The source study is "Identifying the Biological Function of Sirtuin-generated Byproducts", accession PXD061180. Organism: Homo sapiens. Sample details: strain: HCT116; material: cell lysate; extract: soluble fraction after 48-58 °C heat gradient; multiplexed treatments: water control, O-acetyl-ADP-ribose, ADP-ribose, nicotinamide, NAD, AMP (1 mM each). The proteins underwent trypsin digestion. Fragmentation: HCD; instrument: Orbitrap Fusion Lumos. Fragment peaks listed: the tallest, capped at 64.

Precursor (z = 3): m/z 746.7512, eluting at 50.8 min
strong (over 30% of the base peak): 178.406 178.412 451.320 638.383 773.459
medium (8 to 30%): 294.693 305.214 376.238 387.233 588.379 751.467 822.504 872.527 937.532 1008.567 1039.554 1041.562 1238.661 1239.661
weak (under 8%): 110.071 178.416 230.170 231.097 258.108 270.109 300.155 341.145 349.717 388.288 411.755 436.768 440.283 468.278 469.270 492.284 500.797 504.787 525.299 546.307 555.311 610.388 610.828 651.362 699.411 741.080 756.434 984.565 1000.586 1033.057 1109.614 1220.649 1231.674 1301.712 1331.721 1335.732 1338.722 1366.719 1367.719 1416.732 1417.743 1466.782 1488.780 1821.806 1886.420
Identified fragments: immonium H 110.071, TE internal 231.097, EQ internal 258.108, y(2)(2+) 294.693, LAD internal 300.155, intact tag 305.214, y(4)(2+) 387.233, y(5)(2+) 436.768, a(1) 440.283, y(1) 451.320, b(1) 468.278, y(6)-17(2+) 492.284, y(6)(2+) 500.797, b(2) 525.299, y(2) 588.379, a(3) 610.388, b(3) 638.383, y(9)(2+) 651.362, y(3)-17 699.411, precursor-17(3+) 741.080, b(4) 751.467, y(4)-17 756.434, y(4) 773.459, b(5) 822.504, y(5) 872.527, b(6) 937.532, y(6) 1000.586, b(7) 1008.567, b(8) 1109.614, b(9)-18 1220.649, b(9) 1238.661, b(9) isotope 1239.661, y(9) 1301.712, a(10) 1338.722, b(10) 1366.719, b(10) isotope 1367.719, y(10) 1416.732, y(10) isotope 1417.743
Call: [+304.2071]-YGILADATEQVGQHK[+304.2071]
Conf.: near certain, 99%
Mods: a TMTpro tag on the N-terminus and a TMTpro tag on K15; Elemental formula: C87[13C]14H162N22[15N]4O30; Calculated mass: 2237.2301 Da; Share of listed intensity explained: 60%; Bonds covered: 13 of 14; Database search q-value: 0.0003; From protein: Apoptosis inhibitor 5 (API5, Q9BZZ5); Taxon: Homo sapiens; Measured neutral mass: 2237.232 Da; Termini: one end was not made by the enzyme; Order taken from the database: G12-Q13